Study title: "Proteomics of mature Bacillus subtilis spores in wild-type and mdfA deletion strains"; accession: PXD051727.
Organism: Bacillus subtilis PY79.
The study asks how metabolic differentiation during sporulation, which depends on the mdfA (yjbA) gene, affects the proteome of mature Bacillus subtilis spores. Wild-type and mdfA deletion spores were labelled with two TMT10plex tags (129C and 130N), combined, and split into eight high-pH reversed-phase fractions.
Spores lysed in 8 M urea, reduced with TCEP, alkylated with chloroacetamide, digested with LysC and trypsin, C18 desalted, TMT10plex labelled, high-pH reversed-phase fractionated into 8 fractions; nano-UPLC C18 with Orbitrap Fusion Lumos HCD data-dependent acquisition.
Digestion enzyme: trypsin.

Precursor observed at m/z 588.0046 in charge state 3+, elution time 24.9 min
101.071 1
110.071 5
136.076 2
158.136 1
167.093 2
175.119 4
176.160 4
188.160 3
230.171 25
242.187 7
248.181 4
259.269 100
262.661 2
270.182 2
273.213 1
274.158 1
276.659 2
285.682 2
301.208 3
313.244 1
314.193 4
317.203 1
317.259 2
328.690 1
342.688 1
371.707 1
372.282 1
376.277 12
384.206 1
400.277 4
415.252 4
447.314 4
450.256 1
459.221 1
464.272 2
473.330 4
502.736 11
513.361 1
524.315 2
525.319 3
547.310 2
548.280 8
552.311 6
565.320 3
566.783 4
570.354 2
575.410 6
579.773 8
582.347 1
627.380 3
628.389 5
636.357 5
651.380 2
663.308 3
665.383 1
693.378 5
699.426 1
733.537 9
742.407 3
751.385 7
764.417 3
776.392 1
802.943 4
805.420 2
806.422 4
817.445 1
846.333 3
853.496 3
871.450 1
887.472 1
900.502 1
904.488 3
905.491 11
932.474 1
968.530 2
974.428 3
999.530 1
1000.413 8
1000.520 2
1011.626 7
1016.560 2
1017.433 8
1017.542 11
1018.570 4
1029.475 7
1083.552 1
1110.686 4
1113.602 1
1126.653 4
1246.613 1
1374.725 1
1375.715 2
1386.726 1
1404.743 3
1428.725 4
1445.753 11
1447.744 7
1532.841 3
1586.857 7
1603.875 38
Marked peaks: imm. Y = 136.076; intact tag = 230.171; y1+ = 376.277; b3+ = 636.357; y2+ = 733.537; b4+ = 751.385; y4+ = 1011.626; b6+ = 1029.475; y5+ = 1126.653; b7+ = 1386.726; y7+ = 1404.743
Possible peptides:
1) K(tmt)YDDYDK(tmt)K(tmt): 0.40
2) (tmt)-KYDDYDK(tmt)K(tmt): 0.15
Too few site-determining ions to place the modification firmly.
Measured neutral mass: 1760.992 Da